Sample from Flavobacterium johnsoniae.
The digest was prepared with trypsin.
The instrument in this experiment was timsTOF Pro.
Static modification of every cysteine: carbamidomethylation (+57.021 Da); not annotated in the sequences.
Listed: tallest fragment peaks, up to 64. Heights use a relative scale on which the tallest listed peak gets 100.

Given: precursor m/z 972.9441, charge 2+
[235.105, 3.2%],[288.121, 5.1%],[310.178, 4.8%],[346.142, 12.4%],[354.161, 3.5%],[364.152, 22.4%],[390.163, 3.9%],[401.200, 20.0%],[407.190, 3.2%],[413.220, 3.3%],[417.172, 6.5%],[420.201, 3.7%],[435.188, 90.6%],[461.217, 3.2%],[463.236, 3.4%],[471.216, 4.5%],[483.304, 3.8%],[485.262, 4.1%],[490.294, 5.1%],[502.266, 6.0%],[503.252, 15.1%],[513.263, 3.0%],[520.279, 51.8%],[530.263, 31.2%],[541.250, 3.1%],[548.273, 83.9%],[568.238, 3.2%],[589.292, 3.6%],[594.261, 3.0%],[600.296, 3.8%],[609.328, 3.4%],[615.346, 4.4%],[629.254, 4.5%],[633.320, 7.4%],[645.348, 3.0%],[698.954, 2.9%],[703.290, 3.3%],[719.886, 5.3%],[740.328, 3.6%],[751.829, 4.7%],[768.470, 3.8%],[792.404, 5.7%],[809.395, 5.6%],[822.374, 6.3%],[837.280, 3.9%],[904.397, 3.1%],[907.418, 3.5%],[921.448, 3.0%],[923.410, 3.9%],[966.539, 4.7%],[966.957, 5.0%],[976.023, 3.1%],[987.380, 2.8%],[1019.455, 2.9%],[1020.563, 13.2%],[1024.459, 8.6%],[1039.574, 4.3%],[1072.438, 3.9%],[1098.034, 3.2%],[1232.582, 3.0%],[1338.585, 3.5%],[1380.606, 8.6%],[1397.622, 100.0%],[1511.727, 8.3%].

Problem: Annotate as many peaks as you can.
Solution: y2 +YK (310.178); y6 (822.374); y7 +T (923.410); y8 +T (1024.459); y11 +PFE (1397.622); b2 +FS (235.105); b3 +E (364.152); b4 +A (435.188); b5 +I (548.273); b7 +PF (792.404); b8 +E (921.448); y11-NH3 (1380.606); b3-H2O (346.142); b4-H2O (417.172); b5-H2O (530.263); a5 (520.279); internal SEA (288.121)

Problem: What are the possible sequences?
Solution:
  FSEAIPFETTDSFYYK	0.99

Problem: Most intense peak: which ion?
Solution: That peak, m/z 1397.622, is y11: the last 11 residues (PFETTDSFYYK), charge 1+.

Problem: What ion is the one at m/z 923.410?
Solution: It is y7 at m/z 923.410: the last 7 residues (TDSFYYK), charge 1+.

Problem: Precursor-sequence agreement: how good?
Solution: Error -4.8 ppm vs. calculated m/z 972.9487.

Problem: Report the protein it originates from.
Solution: LETM1-like protein (SAMN05444388_102318, A0A1M6XAK3), residues 19 to 34.